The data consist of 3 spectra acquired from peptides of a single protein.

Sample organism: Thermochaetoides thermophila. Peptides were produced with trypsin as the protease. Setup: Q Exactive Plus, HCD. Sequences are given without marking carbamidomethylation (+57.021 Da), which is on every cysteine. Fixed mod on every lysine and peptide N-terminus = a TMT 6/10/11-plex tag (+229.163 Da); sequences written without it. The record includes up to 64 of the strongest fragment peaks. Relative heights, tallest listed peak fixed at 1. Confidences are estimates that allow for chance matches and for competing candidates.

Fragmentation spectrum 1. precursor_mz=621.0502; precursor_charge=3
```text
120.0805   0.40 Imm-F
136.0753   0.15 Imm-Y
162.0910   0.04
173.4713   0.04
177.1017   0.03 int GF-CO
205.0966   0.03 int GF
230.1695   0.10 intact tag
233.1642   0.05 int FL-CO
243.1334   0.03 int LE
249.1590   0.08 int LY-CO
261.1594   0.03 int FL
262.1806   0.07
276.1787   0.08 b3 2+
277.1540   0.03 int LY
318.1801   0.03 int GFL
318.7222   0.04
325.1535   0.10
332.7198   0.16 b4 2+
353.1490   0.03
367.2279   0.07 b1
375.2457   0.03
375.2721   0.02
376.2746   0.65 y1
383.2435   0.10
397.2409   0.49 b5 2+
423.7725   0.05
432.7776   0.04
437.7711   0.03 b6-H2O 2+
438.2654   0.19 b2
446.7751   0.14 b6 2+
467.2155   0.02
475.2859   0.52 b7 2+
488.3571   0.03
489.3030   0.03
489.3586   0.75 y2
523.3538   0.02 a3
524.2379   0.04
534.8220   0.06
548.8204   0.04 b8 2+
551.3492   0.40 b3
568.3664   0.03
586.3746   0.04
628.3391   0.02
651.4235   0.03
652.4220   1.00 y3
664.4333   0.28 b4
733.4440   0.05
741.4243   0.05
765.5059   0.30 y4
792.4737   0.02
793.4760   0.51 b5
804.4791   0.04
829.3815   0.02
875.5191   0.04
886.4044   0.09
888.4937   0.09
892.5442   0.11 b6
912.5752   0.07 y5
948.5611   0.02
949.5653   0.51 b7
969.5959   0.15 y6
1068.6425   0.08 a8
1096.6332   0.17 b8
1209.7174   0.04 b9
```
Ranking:
1) HALLEVGFLYLK (0.99)
Probable co-eluting peptide: LAATFAAVGGAYDFTR [z=3] - b4 586.3746, b5 733.4440, b6 804.4791, y7 829.3815, b7 875.5191, y8 886.4044

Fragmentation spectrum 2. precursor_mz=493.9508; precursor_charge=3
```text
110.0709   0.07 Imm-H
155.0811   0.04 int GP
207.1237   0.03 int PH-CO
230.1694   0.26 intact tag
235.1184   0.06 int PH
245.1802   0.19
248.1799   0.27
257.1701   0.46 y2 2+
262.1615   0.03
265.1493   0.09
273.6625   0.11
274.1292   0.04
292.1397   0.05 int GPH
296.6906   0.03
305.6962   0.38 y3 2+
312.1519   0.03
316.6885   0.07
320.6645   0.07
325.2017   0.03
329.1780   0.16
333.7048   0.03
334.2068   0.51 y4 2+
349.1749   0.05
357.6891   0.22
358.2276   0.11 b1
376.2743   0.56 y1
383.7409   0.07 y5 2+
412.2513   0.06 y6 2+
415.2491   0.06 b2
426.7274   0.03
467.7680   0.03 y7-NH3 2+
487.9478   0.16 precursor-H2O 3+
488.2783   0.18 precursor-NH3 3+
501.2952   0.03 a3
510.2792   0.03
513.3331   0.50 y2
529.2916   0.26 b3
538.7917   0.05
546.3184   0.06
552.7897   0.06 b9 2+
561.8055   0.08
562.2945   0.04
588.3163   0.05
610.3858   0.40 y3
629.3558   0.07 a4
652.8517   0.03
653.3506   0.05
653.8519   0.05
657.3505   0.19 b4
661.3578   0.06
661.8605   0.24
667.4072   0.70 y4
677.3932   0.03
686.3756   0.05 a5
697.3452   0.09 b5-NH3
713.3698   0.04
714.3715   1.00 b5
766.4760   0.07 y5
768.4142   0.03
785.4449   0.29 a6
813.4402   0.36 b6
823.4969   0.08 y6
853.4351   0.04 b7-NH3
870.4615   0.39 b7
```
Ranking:
1) QGNQGVGPHK (0.99)

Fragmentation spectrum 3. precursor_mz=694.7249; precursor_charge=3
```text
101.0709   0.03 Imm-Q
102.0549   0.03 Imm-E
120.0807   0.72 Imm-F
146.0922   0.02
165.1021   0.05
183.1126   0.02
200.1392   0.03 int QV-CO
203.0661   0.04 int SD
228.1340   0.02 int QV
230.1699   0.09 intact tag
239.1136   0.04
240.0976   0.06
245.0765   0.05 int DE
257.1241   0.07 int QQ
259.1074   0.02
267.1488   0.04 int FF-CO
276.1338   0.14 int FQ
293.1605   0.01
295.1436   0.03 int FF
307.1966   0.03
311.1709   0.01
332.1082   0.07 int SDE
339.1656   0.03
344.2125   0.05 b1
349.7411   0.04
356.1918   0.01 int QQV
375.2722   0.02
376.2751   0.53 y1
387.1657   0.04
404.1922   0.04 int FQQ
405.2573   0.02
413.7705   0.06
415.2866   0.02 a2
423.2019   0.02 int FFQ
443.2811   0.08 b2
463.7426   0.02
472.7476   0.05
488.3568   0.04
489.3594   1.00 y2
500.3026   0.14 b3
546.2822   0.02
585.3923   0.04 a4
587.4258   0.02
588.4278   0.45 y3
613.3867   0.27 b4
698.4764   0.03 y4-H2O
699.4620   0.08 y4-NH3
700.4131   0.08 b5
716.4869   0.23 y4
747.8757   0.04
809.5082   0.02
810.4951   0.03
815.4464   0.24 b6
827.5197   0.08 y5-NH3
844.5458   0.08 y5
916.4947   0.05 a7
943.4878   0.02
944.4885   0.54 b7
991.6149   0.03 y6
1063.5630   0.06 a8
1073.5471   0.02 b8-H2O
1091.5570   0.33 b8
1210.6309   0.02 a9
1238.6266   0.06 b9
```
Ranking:
1) NVGISDEFFQQVIK (0.99)

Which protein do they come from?
Fe2OG dioxygenase domain-containing protein (CTHT_0058300, G0SCS9, Chaetomium thermophilum).

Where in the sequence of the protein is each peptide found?
HALLEVGFLYLK (29-40), NVGISDEFFQQVIK (41-54), QGNQGVGPHK (195-204).

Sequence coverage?
Of 390 residues, they cover 36 (9%).